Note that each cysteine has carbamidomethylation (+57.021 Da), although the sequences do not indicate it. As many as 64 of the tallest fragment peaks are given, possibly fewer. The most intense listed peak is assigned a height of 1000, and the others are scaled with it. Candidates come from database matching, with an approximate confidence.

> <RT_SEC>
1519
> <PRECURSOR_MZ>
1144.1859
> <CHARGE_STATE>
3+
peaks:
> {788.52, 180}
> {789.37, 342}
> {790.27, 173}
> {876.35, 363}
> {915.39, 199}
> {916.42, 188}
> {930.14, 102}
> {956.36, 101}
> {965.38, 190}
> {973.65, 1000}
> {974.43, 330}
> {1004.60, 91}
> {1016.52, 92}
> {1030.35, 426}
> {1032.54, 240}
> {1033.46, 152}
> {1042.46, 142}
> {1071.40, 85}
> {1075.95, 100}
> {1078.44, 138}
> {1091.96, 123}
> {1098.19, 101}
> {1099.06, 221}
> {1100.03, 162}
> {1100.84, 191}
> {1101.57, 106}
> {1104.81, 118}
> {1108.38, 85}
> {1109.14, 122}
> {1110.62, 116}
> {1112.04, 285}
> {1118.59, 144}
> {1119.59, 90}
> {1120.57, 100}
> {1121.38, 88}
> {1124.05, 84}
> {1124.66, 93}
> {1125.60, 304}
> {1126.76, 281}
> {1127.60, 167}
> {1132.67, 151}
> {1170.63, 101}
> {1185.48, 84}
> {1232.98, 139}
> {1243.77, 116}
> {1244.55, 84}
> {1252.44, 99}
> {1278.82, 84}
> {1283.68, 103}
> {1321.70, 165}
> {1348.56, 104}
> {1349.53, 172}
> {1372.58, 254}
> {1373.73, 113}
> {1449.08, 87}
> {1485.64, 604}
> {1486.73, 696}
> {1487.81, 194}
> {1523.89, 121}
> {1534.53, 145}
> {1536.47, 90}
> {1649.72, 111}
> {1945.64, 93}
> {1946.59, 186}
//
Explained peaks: 789.37 (y7); 876.35 (y8); 1004.60 (y9); 1118.59 (y10); 1348.56 (y12); 1534.53 (y14); 1945.64 (y18); 973.65 (y18^2+); 1030.35 (y19^2+); 1523.89 (y28^2+); 1372.58 (b13); 1485.64 (b14); 1042.46 (b20^2+); 1321.70 (b25^2+); 1449.08 (b28^2+); 1125.60 (y31^3+ or b11-NH3); 790.27 (y7 isotope); 1119.59 (y10 isotope); 1373.73 (b13 isotope); 1486.73 (b14 isotope)
Likeliest peptide: GKQADVADQQTTELPAENGETENQSPASEEEK
ID confidence: good, 90%
Molecular formula: C138H220N40O62
Calculated mass: 3429.5292 Da
Intensity explained: 47%
Bond coverage: 10 of 31
Species: Mus musculus
Measured neutral mass: 3429.536 Da
Residues whose order the peaks leave open: G1-A4, D5-E13, P15-N18, G19-E20, T21-E22, P26-S28, E29-K32

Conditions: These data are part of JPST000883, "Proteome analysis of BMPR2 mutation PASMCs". The sample was prepared from Mus musculus. Conditions of this sample: material: pulmonary artery smooth muscle cells; treatment: hypoxia. Proteins were proteolysed with trypsin. Mass spectrometer: Orbitrap Fusion ETD. Fragment tolerance: 0.5 m/z.